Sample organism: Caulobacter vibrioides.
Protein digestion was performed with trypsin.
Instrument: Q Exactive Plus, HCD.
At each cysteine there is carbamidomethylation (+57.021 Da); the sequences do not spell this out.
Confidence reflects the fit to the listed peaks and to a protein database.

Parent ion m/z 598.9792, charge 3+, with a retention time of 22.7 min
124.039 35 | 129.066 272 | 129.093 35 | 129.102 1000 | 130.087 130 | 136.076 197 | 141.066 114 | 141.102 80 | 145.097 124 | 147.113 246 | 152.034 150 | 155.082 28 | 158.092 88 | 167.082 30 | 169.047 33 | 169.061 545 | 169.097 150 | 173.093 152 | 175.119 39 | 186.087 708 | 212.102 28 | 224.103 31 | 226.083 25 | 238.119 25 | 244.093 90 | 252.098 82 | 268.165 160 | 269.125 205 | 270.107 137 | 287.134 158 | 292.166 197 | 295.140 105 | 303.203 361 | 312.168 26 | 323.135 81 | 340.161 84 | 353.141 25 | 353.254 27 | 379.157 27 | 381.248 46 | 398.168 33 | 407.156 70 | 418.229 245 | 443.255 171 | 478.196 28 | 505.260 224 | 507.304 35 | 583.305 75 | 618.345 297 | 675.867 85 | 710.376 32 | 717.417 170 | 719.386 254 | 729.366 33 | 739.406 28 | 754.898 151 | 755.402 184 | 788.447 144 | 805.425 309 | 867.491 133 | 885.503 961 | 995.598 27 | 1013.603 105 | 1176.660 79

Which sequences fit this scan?
GQTASSSYKPAVLSN(+0.98)GVK (near certain)

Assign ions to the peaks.
129.10: y1-H2O, 130.09: y1-NH3, 136.08: immonium Y, 141.10: int(PA-CO), 145.10: int(TA-CO), 147.11: y1, 155.08: int(TA-H2O), 158.09: a2, 169.06: b2-NH3, 169.10: int(PA), 173.09: int(TA), 186.09: b2, 268.17: int(PAV), 269.13: b3-H2O, 270.11: b3-NH3, 287.13: b3, 292.17: int(YK), 303.20: y3, 340.16: b4-H2O, 381.25: int(PAVL), 418.23: y4, 443.26: y9 2+, 505.26: y5, 507.30: y10 2+, 583.31: int(PAVLSN(+0.98)), 618.35: y6, 675.87: y13 2+, 710.38: y14-H2O 2+, 717.42: y7, 719.39: y14 2+, 754.90: y15 2+, 755.40: y15 2+ isotope, 788.45: y8, 805.43: y16 2+, 867.49: y9-H2O, 885.50: y9, 1013.60: y10, 1176.66: y11